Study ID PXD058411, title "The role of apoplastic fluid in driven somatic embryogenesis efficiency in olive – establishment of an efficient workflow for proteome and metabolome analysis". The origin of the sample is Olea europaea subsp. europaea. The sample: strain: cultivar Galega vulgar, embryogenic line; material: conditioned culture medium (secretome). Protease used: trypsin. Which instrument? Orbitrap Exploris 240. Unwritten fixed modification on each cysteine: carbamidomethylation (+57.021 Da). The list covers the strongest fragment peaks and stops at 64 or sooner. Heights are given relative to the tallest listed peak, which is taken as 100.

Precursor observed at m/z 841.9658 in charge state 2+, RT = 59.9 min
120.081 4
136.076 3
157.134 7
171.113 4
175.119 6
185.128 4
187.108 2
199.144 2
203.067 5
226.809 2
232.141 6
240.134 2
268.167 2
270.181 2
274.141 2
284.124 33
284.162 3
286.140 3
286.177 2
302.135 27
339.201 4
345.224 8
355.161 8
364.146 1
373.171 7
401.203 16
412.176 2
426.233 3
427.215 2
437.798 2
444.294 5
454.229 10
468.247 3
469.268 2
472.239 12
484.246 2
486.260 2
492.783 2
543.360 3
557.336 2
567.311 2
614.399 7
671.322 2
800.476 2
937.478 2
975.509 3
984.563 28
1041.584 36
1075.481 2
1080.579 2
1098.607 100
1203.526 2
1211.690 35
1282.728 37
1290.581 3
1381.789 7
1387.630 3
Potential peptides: {"DSVVALGGPSWAVVLGR": "99%"}
Mods: none; Chemical formula: C76H123N21O22; Calculated monoisotopic mass: 1681.9152 Da; Matched intensity: 85%; Backbone bonds with an ion: 14 of 16; Protein: Peroxidase (OLEA9_A024386, A0A8S0U4X4); Protein positions: 139-155; Observed mass: 1681.917 Da; Order not shown by the fragments: D1-S2, P9-S10
Peak identities: 157.134 [int(AL-CO)]; 171.113 [int(VA)]; 175.119 [y1+]; 185.128 [int(AL)]; 187.108 [int(SV)]; 199.144 [int(VV)]; 203.067 [b2+]; 232.141 [y2+]; 268.167 [int(SVV-H2O)]; 270.181 [int(VVA)]; 274.141 [a3+]; 284.124 [b3-H2O+]; 286.177 [int(SVV)]; 302.135 [b3+]; 345.224 [y3+]; 401.203 [b4+]; 444.294 [y4+]; 454.229 [b5-H2O+]; 472.239 [b5+]; 492.783 [y9++]; 543.360 [y5+]; 567.311 [b6-H2O+]; 614.399 [y6+]; 800.476 [y7+]; 984.563 [y9+]; 1041.584 [y10+]; 1098.607 [y11+]; 1211.690 [y12+]; 1282.728 [y13+]; 1381.789 [y14+]